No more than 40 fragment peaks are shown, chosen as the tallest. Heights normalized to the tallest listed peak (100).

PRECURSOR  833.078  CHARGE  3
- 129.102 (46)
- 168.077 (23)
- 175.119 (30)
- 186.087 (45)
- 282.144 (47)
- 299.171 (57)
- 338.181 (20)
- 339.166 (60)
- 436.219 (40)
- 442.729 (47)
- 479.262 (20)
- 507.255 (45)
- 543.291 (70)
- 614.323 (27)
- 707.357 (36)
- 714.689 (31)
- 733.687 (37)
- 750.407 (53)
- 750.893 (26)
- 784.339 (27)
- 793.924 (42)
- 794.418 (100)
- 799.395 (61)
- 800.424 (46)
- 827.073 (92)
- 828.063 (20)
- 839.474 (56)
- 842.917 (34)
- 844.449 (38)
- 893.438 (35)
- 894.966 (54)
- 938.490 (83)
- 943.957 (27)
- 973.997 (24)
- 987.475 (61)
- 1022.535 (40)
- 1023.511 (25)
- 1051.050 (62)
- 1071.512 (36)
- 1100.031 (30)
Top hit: QGLGPASTTSPSPGPRS(ph)PKAPPSSR
How sure: 95%
Other contenders: none
Modifications: phosphorylation on S17
Elemental formula: C102H170N33O38P
Theoretical neutral mass: 2496.2122 Da
Intensity explained: 80%
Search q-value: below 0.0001
Source protein: Rho GTPase-activating protein 4 (ARHGAP4, P98171)
Position in protein: 890-914
Organism: Homo sapiens
Neutral mass: 2496.212 Da
Order taken from the database: Q1-G2, P5-A6, P11-S12, P13-S17, P18-K19, P21-S24
Matched peaks: b2-H2O at 168.077 | y1 at 175.119 | b2 at 186.087 | b3-NH3 at 282.144 | b3 at 299.171 | b4-H2O at 338.181 | b4-NH3 at 339.166 | b5-NH3 at 436.219 | b6-NH3 at 507.255 | y5 at 543.291 | y6 at 614.323 | y13²⁺ at 707.357 | y22³⁺ at 733.687 | y15-H3PO4²⁺ at 750.407 | y16-H3PO4²⁺ at 793.924 | y15²⁺ at 799.395 | precursor-H3PO4³⁺ at 800.424 | precursor-H2O³⁺ at 827.073 | y8 at 839.474 | y16²⁺ at 842.917 | y17-H3PO4²⁺ at 844.449 | y17²⁺ at 893.438 | y18-H3PO4²⁺ at 894.966 | y19-H3PO4²⁺ at 938.490 | y18²⁺ at 943.957 | y20-H3PO4²⁺ at 973.997 | y19²⁺ at 987.475 | y21-H3PO4²⁺ at 1022.535 | y22-H3PO4²⁺ at 1051.050 | y21²⁺ at 1071.512 | y22²⁺ at 1100.031

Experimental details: Taxon: Homo sapiens. Cells lysed in guanidine HCl, trypsin digested, desalted on C18, phosphopeptides enriched by Fe3+-IMAC; nanoLC 3.5 h gradient on C18, Q Exactive Plus, data-dependent HCD, label-free. Conditions of this sample: health: multiple myeloma; strain: AMO-1; extract: phosphopeptide enrichment (Fe3+-IMAC). The peptides come from proteins digested with trypsin. Run on Q Exactive Plus, fragmented with HCD.